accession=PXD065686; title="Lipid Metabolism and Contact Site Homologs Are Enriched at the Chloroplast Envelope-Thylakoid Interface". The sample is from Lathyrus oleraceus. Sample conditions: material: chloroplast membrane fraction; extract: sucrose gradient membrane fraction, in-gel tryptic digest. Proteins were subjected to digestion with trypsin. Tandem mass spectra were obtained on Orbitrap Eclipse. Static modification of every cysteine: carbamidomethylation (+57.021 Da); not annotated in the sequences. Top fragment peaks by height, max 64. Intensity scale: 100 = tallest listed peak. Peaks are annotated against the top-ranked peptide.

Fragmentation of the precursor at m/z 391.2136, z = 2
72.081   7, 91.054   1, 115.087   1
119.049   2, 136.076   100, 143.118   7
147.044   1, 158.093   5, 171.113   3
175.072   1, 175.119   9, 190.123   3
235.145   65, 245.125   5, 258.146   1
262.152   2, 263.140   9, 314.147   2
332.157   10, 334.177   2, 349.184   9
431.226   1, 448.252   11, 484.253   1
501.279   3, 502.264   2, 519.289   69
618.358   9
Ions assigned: 136.076 is imm(Y); 519.289 is y5+; 235.145 is a2+; 448.252 is y4+; 332.157 is y3-NH3+; 618.358 is y6+; 175.119 is y1+; 349.184 is y3+; 263.140 is b2+; 72.081 is imm(V); 143.118 is int(VA-CO); 158.093 is y1-NH3+; 171.113 is int(VA); 501.279 is y5-H2O+; 262.152 is y2+; 502.264 is b5-H2O+; 334.177 is b3+; 175.072 is int(SS); 258.146 is int(AVS); 431.226 is y4-NH3+
Proposed sequence: YVAVSSR, almost certain
Monoisotopic mass: 780.4130 Da
Bond coverage: 6 of 6
Protein match: Photosynthesis system II assembly factor Ycf48/Hcf136-like domain-containing protein (KIW84_074030, A0A9D4ZY36)
Residues: 251-257
Taxon: Pisum sativum